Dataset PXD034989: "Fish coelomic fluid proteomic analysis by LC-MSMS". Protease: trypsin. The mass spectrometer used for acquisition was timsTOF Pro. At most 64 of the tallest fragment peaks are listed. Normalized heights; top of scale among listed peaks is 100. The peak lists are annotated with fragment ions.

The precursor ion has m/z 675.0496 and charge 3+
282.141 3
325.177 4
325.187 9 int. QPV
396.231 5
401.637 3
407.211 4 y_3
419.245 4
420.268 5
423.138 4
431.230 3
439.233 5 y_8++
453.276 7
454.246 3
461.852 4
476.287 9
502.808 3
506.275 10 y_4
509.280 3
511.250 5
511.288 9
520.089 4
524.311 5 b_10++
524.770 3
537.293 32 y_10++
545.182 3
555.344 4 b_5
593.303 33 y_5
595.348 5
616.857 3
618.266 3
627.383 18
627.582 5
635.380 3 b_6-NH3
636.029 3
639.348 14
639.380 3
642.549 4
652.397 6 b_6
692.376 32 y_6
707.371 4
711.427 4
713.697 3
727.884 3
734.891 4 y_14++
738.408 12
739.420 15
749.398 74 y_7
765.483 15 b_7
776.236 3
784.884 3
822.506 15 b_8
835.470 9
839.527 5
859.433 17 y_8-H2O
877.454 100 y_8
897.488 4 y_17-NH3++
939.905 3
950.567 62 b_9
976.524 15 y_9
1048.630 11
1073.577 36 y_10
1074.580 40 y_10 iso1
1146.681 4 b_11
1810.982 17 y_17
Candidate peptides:
1. VLVKDPLGQPVQGVSVMTR, near certain, 99%
Explained intensity: 71%
Bonds covered: 13 of 18
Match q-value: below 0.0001
Neutral mass: 2022.127 Da
Order not fixed by the main ion series: V1-L2, V3-D5, M17-R19